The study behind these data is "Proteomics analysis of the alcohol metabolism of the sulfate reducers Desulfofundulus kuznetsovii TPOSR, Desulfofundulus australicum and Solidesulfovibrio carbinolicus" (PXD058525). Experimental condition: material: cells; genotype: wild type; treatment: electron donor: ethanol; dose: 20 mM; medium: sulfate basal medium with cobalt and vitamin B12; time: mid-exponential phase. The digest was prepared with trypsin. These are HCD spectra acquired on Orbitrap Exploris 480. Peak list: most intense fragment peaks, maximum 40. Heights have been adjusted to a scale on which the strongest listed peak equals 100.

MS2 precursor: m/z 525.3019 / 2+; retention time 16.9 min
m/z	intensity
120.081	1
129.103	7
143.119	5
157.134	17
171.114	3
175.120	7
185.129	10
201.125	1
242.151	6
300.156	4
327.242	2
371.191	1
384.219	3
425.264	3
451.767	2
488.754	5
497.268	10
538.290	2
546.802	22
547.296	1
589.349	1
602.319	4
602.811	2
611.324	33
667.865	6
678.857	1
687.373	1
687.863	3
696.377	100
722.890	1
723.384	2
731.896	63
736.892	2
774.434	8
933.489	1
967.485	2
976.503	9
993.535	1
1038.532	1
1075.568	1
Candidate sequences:
1. FKGQLMIGR | 90%
PTMs: none; Molecular formula: C47H80N14O11S; Theoretical neutral mass: 1048.5852 Da; Precursor mass error: +3.9 ppm; Intensity explained: 6%; Bonds covered: 4 of 8; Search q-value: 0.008; From protein: Adenylosuccinate lyase (C3Y92_19930, A0A4P6HRR1); Residues whose order the peaks leave open: G3-Q4, L5-G8
Explained peaks:
120.081	1	imm(F)
129.103	7	?
143.119	5	?
157.134	17	?
171.114	3	?
175.120	7	y1
185.129	10	?
201.125	1	?
242.151	6	?
300.156	4	?
327.242	2	?
371.191	1	?
384.219	3	?
425.264	3	?
451.767	2	y8^2
488.754	5	?
497.268	10	?
538.290	2	?
546.802	22	?
547.296	1	?
589.349	1	y5
602.319	4	?
602.811	2	?
611.324	33	?
667.865	6	?
678.857	1	?
687.373	1	b6-18
687.863	3	?
696.377	100	?
722.890	1	?
723.384	2	?
731.896	63	?
736.892	2	?
774.434	8	y7
933.489	1	?
967.485	2	?
976.503	9	?
993.535	1	?
1038.532	1	?
1075.568	1	?